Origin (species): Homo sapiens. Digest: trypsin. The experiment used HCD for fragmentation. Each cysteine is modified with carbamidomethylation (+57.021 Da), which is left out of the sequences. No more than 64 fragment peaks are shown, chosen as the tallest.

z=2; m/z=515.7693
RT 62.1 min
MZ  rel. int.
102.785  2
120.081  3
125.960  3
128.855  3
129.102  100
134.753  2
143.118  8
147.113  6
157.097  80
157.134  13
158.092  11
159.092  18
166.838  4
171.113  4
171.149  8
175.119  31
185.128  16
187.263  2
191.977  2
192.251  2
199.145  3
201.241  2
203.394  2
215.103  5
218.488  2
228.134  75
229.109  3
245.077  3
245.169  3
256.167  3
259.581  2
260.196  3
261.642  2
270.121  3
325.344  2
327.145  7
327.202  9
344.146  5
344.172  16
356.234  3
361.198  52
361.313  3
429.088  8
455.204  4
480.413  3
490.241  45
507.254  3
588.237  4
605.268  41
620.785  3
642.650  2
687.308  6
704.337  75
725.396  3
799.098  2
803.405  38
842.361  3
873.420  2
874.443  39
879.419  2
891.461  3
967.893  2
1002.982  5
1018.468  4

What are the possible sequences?
[Carbamyl]-LAVVDEWR 99%

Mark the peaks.
129.102 (a1) | 143.118 (int. AV-CO) | 157.097 (b1) | 158.092 (y1-NH3) | 159.092 (immonium W) | 171.113 (int. AV) | 171.149 (int. VV-CO) | 175.119 (y1) | 199.145 (int. VV) | 215.103 (int. VD) | 228.134 (b2) | 245.077 (int. DE) | 327.202 (b3) | 344.146 (int. VDE) | 344.172 (y2-NH3) | 361.198 (y2) | 490.241 (y3) | 507.254 (prec-NH3^2+) | 588.237 (y4-NH3) | 605.268 (y4) | 687.308 (y5-NH3) | 704.337 (y5) | 803.405 (y6) | 874.443 (y7)

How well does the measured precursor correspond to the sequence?
Error in ppm: -0.3 (calculated m/z 515.7694).

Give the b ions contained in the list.
b1, b2 and b3.

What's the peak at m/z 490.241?
The m/z 490.241 peak is y3, meaning the last 3 residues (EWR), charge 1+.

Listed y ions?
y1, y2, y3, y4, y5, y6 and y7.